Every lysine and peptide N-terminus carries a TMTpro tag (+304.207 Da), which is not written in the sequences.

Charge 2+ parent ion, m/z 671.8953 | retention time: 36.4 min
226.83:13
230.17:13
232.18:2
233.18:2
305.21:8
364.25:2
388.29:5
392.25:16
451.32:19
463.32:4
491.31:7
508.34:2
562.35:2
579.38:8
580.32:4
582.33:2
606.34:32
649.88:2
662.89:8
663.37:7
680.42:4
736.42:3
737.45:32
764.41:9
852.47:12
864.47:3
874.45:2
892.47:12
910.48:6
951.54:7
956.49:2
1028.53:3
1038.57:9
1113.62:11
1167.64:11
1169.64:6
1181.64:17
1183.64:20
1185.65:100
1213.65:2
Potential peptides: {"SVDGTQK": "99%"}
Modifications: only the fixed ones; Calculated monoisotopic mass: 1341.7749 Da; Error: +0.8 ppm; Bonds covered: 6 of 6; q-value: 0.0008; Organism: Bdellovibrio bacteriovorus; Measured neutral mass: 1341.776 Da
Fragment annotation: y1 = 451.32, y2 = 579.38, y3 = 680.42, y4 = 737.45, y5 = 852.47, y6 = 951.54, b1 = 392.25, b2 = 491.31, b3 = 606.34, b4 = 663.37, b5 = 764.41, b6 = 892.47, y2-NH3 = 562.35, b6-H2O = 874.45, a1 = 364.25, a2 = 463.32, a5 = 736.42, a6 = 864.47, p-H2O^2 = 662.89, cleaved tag = 305.21

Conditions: The sample analysed here came from Bdellovibrio bacteriovorus HD100. Experimental condition: strain: HD100 and K-12 MG1655; material: cell pellet; genotype: wild type; medium: Ca/HEPES buffer. Digestion of the proteins employed trypsin. Data were collected on Orbitrap Fusion Lumos.